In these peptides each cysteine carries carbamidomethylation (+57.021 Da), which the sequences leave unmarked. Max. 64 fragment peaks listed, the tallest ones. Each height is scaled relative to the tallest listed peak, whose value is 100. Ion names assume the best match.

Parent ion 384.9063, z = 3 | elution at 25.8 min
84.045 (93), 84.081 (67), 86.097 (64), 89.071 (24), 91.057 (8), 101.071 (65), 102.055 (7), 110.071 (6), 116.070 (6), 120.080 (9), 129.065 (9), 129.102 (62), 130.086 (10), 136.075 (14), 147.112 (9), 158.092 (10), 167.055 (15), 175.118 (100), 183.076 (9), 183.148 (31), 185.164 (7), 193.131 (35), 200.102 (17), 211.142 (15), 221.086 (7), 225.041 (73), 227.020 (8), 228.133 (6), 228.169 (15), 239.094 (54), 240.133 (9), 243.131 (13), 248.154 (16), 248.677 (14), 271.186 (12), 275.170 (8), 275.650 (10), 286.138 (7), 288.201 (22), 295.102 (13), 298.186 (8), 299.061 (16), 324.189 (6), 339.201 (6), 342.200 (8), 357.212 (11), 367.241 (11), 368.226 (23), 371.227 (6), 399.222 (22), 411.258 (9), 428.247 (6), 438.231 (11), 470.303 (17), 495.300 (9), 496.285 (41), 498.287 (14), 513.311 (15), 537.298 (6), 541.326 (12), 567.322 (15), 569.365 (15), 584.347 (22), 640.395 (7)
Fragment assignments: 84.045 -> imm. E-H2O | 84.081 -> imm. K-NH3 | 86.097 -> imm. L/I | 101.071 -> imm. Q | 102.055 -> imm. E | 158.092 -> y1-NH3 | 175.118 -> y1 | 193.131 -> y3++ | 211.142 -> b2-NH3 | 228.169 -> b2 | 288.201 -> y2 | 324.189 -> internal-ELV-H2O | 339.201 -> b3-H2O | 342.200 -> internal-ELV | 357.212 -> b3 | 367.241 -> y3-H2O | 368.226 -> y3-NH3 | 371.227 -> internal-KEL | 495.300 -> y4-H2O | 496.285 -> y4-NH3 | 513.311 -> y4 | 567.322 -> y5-NH3 | 569.365 -> b5 | 584.347 -> y5 | 640.395 -> b6
Best candidate: VKELVAQPIR
Posterior probability: 99%
Chemical formula: C52H93N15O14; Mass error: -4.8 ppm; Explained intensity: 53%; Cleavages seen: 7 of 9; Taxon: Nitrospira moscoviensis; Order not shown by the fragments: V1-K2, L4-V5

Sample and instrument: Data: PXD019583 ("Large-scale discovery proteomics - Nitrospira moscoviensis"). Sample: Nitrospira moscoviensis. Recorded for this sample: run type: fraction series; strain: M-1; genome: NZ_CP011801.1; material: cells; medium: NOB mineral salts medium with nitrite; setting: membrane bioreactor, steady state; extract: soluble protein fraction, high pH reversed-phase fractionated; fraction: high pH fraction 4. Digestion was done with trypsin. For these measurements the instrument was Q Exactive.